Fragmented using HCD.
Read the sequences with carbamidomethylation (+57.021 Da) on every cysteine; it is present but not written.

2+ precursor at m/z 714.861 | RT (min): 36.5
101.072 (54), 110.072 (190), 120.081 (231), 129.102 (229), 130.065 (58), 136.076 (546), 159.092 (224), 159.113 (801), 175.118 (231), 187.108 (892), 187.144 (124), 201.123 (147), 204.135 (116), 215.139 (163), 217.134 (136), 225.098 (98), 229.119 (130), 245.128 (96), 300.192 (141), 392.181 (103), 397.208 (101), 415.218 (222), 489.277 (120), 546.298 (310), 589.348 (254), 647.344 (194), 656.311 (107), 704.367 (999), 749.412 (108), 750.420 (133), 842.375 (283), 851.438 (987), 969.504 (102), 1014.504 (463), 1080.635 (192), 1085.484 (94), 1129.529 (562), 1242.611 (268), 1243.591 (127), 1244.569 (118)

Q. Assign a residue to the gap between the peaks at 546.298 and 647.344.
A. Gap 101.046: threonine (T), residue mass 101.048.

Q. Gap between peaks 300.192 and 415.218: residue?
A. The two peaks differ by 115.026; this matches aspartate (D), residue mass 115.027.

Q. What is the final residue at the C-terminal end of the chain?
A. That is arginine (R).

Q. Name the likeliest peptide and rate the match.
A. SVLDYFGTGSVQR (prob. 99%)

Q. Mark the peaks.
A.
101.072  Q immonium
120.081  F immonium
136.076  Y immonium
159.113  a2
175.118  y1
187.108  b2
201.123  internal LD-28
229.119  internal LD
300.192  b3
392.181  internal LDY
397.208  b4-18
415.218  b4
489.277  y4
546.298  y5
647.344  y6
704.367  y7
851.438  y8
1014.504  y9
1129.529  y10
1242.611  y11